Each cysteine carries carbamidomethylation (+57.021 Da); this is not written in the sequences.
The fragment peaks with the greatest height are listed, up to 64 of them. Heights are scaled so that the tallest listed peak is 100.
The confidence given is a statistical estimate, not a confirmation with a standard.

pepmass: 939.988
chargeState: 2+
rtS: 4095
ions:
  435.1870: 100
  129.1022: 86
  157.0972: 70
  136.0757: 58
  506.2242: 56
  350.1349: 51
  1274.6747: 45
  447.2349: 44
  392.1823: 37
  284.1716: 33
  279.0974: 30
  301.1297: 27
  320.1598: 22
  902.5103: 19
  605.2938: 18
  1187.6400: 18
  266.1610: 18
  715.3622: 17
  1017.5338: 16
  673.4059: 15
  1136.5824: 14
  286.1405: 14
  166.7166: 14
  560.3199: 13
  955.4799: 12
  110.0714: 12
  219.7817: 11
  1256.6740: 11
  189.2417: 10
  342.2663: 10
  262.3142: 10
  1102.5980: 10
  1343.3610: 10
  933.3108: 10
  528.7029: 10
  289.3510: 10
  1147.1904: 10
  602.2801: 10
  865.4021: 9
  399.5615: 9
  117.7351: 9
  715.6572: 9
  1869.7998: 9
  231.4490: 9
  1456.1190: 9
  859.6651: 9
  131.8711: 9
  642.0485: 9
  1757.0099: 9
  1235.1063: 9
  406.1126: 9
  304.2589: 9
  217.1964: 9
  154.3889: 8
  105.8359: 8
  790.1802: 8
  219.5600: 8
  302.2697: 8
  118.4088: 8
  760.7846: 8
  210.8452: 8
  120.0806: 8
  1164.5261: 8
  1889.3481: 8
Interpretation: [+43.0058]-IYDAVSGIDTQIIYHK [0.99]
PTMs: carbamylation on the N-terminus
Calculated mass: 1877.9523 Da
Intensity explained: 65%
Protein: Laminin subunit alpha-4 (LAMA4, Q16363)
Position in protein: 651-666
Organism: Homo sapiens
Order taken from the database: G7-I8, T10-Q11, H15-K16
Peak assignments: [(284.1716, "y(2)"), (447.2349, "y(3)"), (560.3199, "y(4)"), (673.4059, "y(5)"), (902.5103, "y(7)"), (1017.5338, "y(8)"), (1187.6400, "y(10)"), (1274.6747, "y(11)"), (157.0972, "b(1)"), (320.1598, "b(2)"), (435.1870, "b(3)"), (506.2242, "b(4)"), (605.2938, "b(5)"), (266.1610, "y(2)-H2O"), (1256.6740, "y(11)-H2O"), (129.1022, "a(1)"), (279.0974, "internal YD"), (286.1405, "internal DAV"), (301.1297, "internal YH"), (350.1349, "internal YDA"), (110.0714, "Imm-H"), (136.0757, "Imm-Y")]

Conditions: The sample was sourced from Homo sapiens. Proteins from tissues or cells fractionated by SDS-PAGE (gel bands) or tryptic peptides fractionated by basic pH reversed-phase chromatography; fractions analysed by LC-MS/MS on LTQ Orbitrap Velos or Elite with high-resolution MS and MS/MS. The sample: clinical group: histologically normal; time: adult; material: esophagus; extract: basic reversed-phase peptide fractionation; method: basic reversed-phase fractionation, LTQ Orbitrap Velos; fraction: 15. The peptides result from digestion with trypsin. Fragmentation: HCD.